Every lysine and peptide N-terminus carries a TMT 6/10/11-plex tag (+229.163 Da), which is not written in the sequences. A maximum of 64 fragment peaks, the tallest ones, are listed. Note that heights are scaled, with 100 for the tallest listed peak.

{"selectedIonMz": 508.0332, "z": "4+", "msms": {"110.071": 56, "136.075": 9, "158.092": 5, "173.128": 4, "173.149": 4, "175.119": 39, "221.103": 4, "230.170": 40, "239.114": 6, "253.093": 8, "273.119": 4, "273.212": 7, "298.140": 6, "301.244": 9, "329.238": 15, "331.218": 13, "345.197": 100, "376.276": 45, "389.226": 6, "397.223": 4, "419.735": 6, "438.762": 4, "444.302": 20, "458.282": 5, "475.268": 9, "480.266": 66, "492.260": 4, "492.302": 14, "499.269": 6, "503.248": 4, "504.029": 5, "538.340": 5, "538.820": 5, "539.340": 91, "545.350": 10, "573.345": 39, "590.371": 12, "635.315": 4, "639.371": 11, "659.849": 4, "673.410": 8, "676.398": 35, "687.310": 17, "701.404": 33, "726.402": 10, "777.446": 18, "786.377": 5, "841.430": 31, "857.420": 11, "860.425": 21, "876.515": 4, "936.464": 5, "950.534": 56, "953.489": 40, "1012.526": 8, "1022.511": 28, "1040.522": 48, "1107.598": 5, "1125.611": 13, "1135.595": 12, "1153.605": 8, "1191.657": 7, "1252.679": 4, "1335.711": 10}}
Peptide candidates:
- TLEQHDSIVTHYK (0.99)
Modified residues: only the fixed ones | Monoisotopic mass: 2028.1046 Da | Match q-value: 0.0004 | Residues whose order the peaks leave open: none
Annotated peaks:
| m/z | ion |
|---|---|
| 110.071 | immonium H |
| 136.075 | immonium Y |
| 221.103 | int(TH-H2O) |
| 230.170 | whole tag |
| 239.114 | int(TH) |
| 253.093 | int(HD) |
| 331.218 | b1 |
| 376.276 | y1 |
| 389.226 | y4^2+ |
| 419.735 | b5^2+ |
| 438.762 | y5^2+ |
| 444.302 | b2 |
| 538.820 | y7^2+ |
| 539.340 | y2 |
| 545.350 | a3 |
| 573.345 | b3 |
| 673.410 | a4 |
| 676.398 | y3 |
| 701.404 | b4 |
| 777.446 | y4 |
| 876.515 | y5 |
| 936.464 | b6-NH3 |
| 953.489 | b6 |
| 1012.526 | a7 |
| 1022.511 | b7-H2O |
| 1040.522 | b7 |
| 1125.611 | a8 |
| 1135.595 | b8-H2O |
| 1153.605 | b8 |
| 1191.657 | y8 |
| 1252.679 | b9 |
| 1335.711 | b10-H2O |

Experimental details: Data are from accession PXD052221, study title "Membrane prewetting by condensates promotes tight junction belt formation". The biological material was derived from Canis lupus familiaris. Peptides were generated by digestion with trypsin. Instrument | Orbitrap Fusion Lumos.